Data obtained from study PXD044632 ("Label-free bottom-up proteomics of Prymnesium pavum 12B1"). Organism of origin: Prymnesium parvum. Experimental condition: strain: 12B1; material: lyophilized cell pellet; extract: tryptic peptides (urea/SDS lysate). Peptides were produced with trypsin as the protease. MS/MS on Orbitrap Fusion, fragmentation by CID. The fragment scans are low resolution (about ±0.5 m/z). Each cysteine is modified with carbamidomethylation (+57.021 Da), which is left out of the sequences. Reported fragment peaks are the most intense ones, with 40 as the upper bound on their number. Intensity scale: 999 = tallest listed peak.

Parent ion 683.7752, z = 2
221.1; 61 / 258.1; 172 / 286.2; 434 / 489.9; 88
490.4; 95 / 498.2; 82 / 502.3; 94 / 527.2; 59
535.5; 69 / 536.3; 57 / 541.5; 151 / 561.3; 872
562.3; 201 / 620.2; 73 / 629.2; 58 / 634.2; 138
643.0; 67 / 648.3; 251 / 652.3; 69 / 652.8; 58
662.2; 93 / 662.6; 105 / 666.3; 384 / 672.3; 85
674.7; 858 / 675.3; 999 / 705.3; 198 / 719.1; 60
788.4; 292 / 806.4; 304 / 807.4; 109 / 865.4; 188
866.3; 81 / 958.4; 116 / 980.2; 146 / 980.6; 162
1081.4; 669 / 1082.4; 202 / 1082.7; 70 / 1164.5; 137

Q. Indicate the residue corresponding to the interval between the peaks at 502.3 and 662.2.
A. For a gap of 159.9, the match is cysteine (C) with carbamidomethylation, with residue mass 160.0.

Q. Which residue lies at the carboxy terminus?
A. Arginine, written R.

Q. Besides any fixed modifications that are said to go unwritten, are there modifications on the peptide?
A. The answer is no.

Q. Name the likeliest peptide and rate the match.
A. VWTDCGSPCER - 0.99

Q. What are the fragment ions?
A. 561.3 = y4, 674.7 = prec-H2O++, 1081.4 = y9, 286.2 = b2, 806.4 = b7, 788.4 = b7-H2O, 648.3 = y5, 1082.4 = y9 iso1, 562.3 = y4 iso1, 705.3 = y6, 865.4 = y7, 258.1 = a2, 541.5 = y9++, 1164.5 = a10, 807.4 = b7 iso1, 502.3 = b4, 662.2 = b5, 866.3 = y7 iso1

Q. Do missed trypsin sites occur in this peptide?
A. None were missed.